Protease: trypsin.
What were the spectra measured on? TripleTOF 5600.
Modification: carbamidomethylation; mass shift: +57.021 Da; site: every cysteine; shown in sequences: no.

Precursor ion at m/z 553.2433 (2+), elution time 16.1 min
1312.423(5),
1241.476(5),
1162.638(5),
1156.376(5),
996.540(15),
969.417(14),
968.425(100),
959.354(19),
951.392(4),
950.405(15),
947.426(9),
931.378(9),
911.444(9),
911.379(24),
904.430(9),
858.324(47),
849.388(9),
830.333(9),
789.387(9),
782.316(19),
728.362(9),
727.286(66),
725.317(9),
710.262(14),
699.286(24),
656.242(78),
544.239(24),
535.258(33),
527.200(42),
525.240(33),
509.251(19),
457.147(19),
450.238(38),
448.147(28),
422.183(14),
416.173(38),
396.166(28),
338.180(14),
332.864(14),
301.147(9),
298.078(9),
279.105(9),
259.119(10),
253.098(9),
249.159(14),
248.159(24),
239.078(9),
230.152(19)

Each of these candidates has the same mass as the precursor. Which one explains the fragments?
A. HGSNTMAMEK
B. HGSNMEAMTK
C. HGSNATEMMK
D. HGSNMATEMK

B fits best. Count of matched b and y ions: 6 for A, 10 for B, 4 for C and 6 for D.

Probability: 99%
Fragment ions:
248.16  y2
450.24  y4
911.38  y8
968.43  y9
396.17  b4
527.20  b5
656.24  b6
727.29  b7
858.32  b8
959.35  b9
230.15  y2-H2O
950.41  y9-H2O
951.39  y9-NH3
710.26  b7-NH3
699.29  a7
931.38  a9
544.24  prec-H2O^2+